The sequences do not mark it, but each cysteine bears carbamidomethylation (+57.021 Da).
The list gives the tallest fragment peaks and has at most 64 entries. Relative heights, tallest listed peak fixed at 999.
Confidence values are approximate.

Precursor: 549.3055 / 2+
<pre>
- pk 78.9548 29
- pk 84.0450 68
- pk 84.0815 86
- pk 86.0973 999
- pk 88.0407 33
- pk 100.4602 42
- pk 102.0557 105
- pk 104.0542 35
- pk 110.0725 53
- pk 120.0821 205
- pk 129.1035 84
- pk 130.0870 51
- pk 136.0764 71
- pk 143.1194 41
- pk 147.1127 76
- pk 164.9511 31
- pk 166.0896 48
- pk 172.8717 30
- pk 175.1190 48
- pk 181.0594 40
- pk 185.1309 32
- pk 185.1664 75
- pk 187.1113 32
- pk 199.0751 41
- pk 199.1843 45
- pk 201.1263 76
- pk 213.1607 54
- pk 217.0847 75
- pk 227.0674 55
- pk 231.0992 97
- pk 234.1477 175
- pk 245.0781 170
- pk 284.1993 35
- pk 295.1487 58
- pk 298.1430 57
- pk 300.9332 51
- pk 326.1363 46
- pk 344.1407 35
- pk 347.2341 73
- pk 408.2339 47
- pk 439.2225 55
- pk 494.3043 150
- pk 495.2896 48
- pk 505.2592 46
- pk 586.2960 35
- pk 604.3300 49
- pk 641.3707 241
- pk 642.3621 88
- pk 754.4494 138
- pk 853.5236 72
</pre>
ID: EDVLFFLSK (0.99)
Modified residues: none | Molecular formula: C53H80N10O15 | Mass error: +14.6 ppm | Bonds covered: 7 of 8 | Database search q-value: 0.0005 | Protein: Pre-mRNA-processing factor 40 homolog A (PRPF40A, O75400) | Organism: Homo sapiens | Measured neutral mass: 1096.596 Da | Order not fixed by the main ion series: E1-D2
Fragment matches:
84.0450 immonium E-H2O
84.0815 immonium K-NH3
86.0973 immonium L/I
88.0407 immonium D
102.0557 a1
120.0821 immonium F
129.1035 y1-H2O
130.0870 y1-NH3
147.1127 y1
185.1664 int. VL-CO
201.1263 int. LS
213.1607 int. VL
217.0847 a2
227.0674 b2-H2O
234.1477 y2
245.0781 b2
295.1487 int. FF
326.1363 b3-H2O
344.1407 b3
347.2341 y3
408.2339 int. LFF
439.2225 b4-H2O
494.3043 y4
586.2960 b5-H2O
641.3707 y5
754.4494 y6
853.5236 y7

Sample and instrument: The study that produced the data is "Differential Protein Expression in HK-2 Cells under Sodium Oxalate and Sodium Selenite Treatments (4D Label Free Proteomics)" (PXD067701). The sample was obtained from Homo sapiens. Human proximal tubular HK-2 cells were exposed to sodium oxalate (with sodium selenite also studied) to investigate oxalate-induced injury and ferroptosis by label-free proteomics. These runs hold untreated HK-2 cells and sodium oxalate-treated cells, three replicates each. Conditions of this sample: strain: HK-2; material: cells. Enzyme: trypsin. Setup: Q Exactive, HCD.